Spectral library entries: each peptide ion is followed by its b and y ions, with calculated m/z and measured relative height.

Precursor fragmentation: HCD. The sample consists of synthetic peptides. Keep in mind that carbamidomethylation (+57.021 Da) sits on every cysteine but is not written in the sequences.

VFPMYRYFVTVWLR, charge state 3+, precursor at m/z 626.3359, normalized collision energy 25
(175.119,1) y1
(247.144,13) b2
(337.703,1) y5^2
(474.282,5) y3
(479.236,4) b7^2
(573.351,2) y4
(674.398,6) y5
(701.885,6) y10^2
(767.405,6) y11^2
(773.467,2) y6
(815.932,100) y12^2
(889.466,3) y13^2
(957.465,2) b7

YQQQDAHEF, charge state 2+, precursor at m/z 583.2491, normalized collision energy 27
(166.086,6) y1
(292.129,96) b2
(295.129,4) y2
(420.188,12) b3
(432.188,22) y3
(436.188,3) b7^2
(437.688,8) y7^2
(500.710,9) b8^2
(501.717,14) y8^2
(503.225,18) y4
(548.246,4) b4
(618.252,28) y5
(663.273,2) b5
(734.310,2) b6
(746.310,31) y6
(871.369,6) b7
(874.369,100) y7
(1000.412,2) b8
(1002.428,8) y8

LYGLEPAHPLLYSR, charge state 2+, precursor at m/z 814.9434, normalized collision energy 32
(175.119,3) y1
(262.151,4) y2
(277.155,14) b2
(334.176,42) b3
(425.214,5) y3
(443.251,10) y7^2
(447.260,4) b4
(478.769,1) y8^2
(527.296,27) y9^2
(538.298,4) y4
(576.303,4) b5
(591.817,3) y10^2
(648.359,1) y11^2
(651.382,2) y5
(676.870,11) y12^2
(744.393,1) b7
(748.435,64) y6
(758.401,8) y13^2
(881.452,6) b8
(885.494,14) y7
(956.531,6) y8
(1053.584,100) y9
(1091.588,2) b10
(1182.627,20) y10
(1295.711,2) y11
(1352.732,14) y12

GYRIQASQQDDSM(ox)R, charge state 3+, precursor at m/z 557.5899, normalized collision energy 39
(175.119,41) y1
(221.092,9) b2
(309.672,8) b5^2
(322.154,8) y2
(345.190,100) b6^2
(377.193,76) b3
(388.706,8) b7^2
(409.186,48) y3
(452.735,1) b8^2
(490.277,29) b4
(524.213,41) y4
(618.336,86) b5
(639.240,60) y5
(689.373,66) b6
(767.299,32) y6
(776.405,40) b7
(895.357,5) y7
(904.464,22) b8
(982.389,2) y8

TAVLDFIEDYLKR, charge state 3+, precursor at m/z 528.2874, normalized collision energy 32
(173.092,100) b2
(175.119,17) y1
(272.160,24) b3
(290.184,3) y4^2
(303.214,8) y2
(347.698,3) y5^2
(385.245,1) b4
(412.219,6) y6^2
(416.298,8) y3
(468.761,20) y7^2
(500.271,2) b5
(542.295,42) y8^2
(579.361,26) y4
(599.809,62) y9^2
(647.340,5) b6
(656.351,70) y10^2
(694.388,32) y5
(705.885,36) y11^2
(741.404,7) y12^2
(823.431,85) y6
(936.515,38) y7
(1083.583,20) y8
(1198.610,30) y9
(1311.694,3) y10

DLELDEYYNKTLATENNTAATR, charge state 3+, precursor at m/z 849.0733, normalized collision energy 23
(175.119,9) y1
(229.118,55) b2
(276.167,17) y2
(347.204,20) y3
(358.161,93) b3
(418.241,26) y4
(438.712,7) y8^2
(471.245,25) b4
(489.236,25) y9^2
(519.289,27) y5
(524.755,14) y10^2
(581.297,6) y11^2
(586.272,13) b5
(631.820,3) y12^2
(633.331,28) y6
(642.293,9) b10^2
(692.817,25) b11^2
(695.868,10) y13^2
(715.314,20) b6
(747.374,95) y7
(749.359,16) b12^2
(752.889,17) y14^2
(784.878,19) b13^2
(834.421,45) y15^2
(835.401,25) b14^2
(876.417,60) y8
(878.378,19) b7
(915.953,37) y16^2
(956.944,3) b16^2
(977.465,94) y9
(980.474,40) y17^2
(1013.966,6) b17^2
(1037.987,90) y18^2
(1041.441,12) b8
(1048.502,100) y10
(1064.490,8) b18^2
(1094.529,75) y19^2
(1155.484,7) b9
(1159.051,34) y20^2
(1161.586,14) y11
(1262.634,7) y12
(1283.579,5) b10
(1384.627,27) b11
(1497.711,21) b12
(1568.748,18) b13
(1669.796,3) b14

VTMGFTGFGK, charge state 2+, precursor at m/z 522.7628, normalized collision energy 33
(147.113,8) y1
(201.123,40) b2
(204.134,18) y2
(351.203,18) y3
(389.185,2) b4
(408.224,29) y4
(422.705,3) y8^2
(509.272,35) y5
(656.340,20) y6
(713.362,100) y7
(844.402,85) y8
(945.450,37) y9

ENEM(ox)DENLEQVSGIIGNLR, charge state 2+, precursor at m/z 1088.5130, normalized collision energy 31
(175.119,24) y1
(244.093,8) b2
(288.203,12) y2
(373.135,8) b3
(402.246,6) y3
(459.267,76) y4
(520.171,5) b4
(572.352,53) y5
(635.198,5) b5
(685.436,9) y6
(742.457,36) y7
(764.240,4) b6
(829.489,100) y8
(928.557,44) y9
(991.367,12) b8
(1056.616,49) y10
(1185.659,58) y11
(1298.743,25) y12
(1412.786,23) y13
(1541.828,4) y14
(1656.855,8) y15

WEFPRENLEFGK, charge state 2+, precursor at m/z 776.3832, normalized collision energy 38
(147.113,43) y1
(204.134,100) y2
(316.129,42) b2
(351.203,57) y3
(463.198,6) b3
(480.222,14) b7^2
(536.764,3) b8^2
(545.288,3) y9^2
(601.285,2) b9^2
(618.822,10) y10^2
(683.344,2) y11^2
(707.372,2) y6
(716.352,4) b5
(836.415,2) y7
(845.394,5) b6
(959.437,21) b7
(992.516,3) y8
(1072.521,19) b8
(1089.569,27) y9
(1201.564,59) b9
(1236.637,18) y10
(1348.632,9) b10
(1365.680,11) y11
(1405.654,7) b11

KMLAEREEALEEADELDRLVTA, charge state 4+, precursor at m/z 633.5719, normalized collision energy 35
(191.103,100) y2
(260.143,7) b2
(373.227,5) b3
(494.250,7) b8^2
(529.769,21) b9^2
(559.356,6) y5
(573.307,3) b5
(586.311,26) b10^2
(650.832,39) b11^2
(674.383,25) y6
(710.344,61) b18^3
(715.353,39) b12^2
(729.408,3) b6
(748.039,21) b19^3
(750.872,10) b13^2
(781.062,3) b20^3
(787.467,15) y7
(808.385,17) b14^2
(872.907,6) b15^2
(916.510,7) y8
(987.493,5) b8
(1031.537,6) y9
(1058.530,8) b9
(1065.013,7) b18^2
(1121.555,7) b19^2
(1171.614,7) b10

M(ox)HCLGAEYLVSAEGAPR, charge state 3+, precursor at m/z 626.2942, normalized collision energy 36
(175.119,6) y1
(272.172,12) y2
(285.102,10) b2
(308.123,2) b5^2
(343.209,5) y3
(343.641,2) b6^2
(400.230,46) y4
(408.162,8) b7^2
(445.132,10) b3
(489.694,8) b8^2
(529.273,33) y5
(546.236,2) b9^2
(558.216,8) b4
(600.310,31) y6
(615.238,8) b5
(686.275,18) b6
(687.342,100) y7
(786.410,49) y8
(815.317,62) b7
(899.495,9) y9
(978.381,45) b8
(1062.558,3) y10
(1091.465,12) b9

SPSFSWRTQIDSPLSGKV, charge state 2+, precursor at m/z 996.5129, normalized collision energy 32
(185.092,17) b2
(246.181,37) y2
(272.124,11) b3
(303.203,27) y3
(390.235,51) y4
(419.193,5) b4
(503.319,5) y5
(506.225,6) b5
(539.259,8) b9^2
(595.801,3) b10^2
(600.372,40) y6
(653.315,16) b11^2
(687.404,44) y7
(696.831,13) b12^2
(745.357,8) b13^2
(787.420,3) y14^2
(801.899,3) b14^2
(802.430,12) y8
(845.415,4) b15^2
(848.405,14) b7
(860.954,4) y15^2
(904.471,4) y16^2
(915.515,4) y9
(937.973,11) b17^2
(949.453,5) b8
(952.997,10) y17^2
(1077.511,16) b9
(1144.621,3) y11
(1190.595,25) b10
(1300.722,6) y12
(1305.622,100) b11
(1392.654,46) b12
(1486.801,5) y13
(1573.833,6) y14
(1602.791,26) b14
(1689.823,12) b15
(1746.845,10) b16